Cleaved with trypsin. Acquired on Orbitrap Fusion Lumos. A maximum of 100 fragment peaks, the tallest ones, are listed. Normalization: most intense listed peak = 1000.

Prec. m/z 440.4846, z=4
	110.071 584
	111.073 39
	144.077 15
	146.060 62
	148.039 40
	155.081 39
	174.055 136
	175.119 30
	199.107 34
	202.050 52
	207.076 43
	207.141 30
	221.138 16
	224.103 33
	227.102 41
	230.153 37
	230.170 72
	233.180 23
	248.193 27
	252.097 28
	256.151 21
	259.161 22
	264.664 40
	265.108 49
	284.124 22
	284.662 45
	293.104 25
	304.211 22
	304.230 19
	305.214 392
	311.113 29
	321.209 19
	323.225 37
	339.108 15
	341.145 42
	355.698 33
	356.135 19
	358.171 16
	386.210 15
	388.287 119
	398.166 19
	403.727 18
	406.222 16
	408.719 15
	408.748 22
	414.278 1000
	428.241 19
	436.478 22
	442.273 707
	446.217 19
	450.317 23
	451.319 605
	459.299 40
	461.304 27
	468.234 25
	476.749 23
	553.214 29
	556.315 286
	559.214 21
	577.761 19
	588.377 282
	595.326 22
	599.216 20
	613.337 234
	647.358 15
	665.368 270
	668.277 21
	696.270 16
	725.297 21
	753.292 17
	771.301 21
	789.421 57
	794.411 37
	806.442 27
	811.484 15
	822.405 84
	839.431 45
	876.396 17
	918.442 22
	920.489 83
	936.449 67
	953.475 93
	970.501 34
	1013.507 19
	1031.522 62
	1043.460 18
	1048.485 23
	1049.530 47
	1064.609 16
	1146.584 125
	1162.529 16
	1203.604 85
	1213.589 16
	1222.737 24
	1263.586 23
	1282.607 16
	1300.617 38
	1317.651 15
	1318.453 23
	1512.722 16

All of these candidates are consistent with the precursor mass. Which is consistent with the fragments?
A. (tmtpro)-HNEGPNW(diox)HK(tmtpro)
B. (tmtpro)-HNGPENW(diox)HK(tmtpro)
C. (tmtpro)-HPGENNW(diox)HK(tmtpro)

Candidate B. Matched b and y ions by option: 11 for A, 15 for B and 9 for C.

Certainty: probable, 90%
Identified fragments:
a1+: 414.278
b1+: 442.273
y1+: 451.319
H immonium: 110.071
cleaved tag: 305.214
b2+: 556.315
y2+: 588.377
b3+: 613.337
y6+: 1146.584
b6+: 953.475
y7+: 1203.604
b5-NH3+: 822.405
y4+: 920.489
b6-NH3+: 936.449
y5-H2O+: 1031.522
y3-NH3+: 789.421
y5+: 1049.530
b5+: 839.431
internal-PEN: 341.145
internal-PE: 227.102
internal-GP: 155.081
H immonium iso1: 111.073
y8-NH3+: 1300.617
internal-PE-CO: 199.107
b4++: 355.698
y3+: 806.442
b6-H2O++: 468.234
internal-GPE: 284.124
b3-H2O+: 595.326
internal-PENW(diox): 559.214
internal-ENW(diox)H: 599.216
internal-W(diox)H: 356.135
internal-NGPE: 398.166
b7-NH3++: 577.761
y3++: 403.727
internal-PENW(diox)H: 696.270
y8+: 1317.651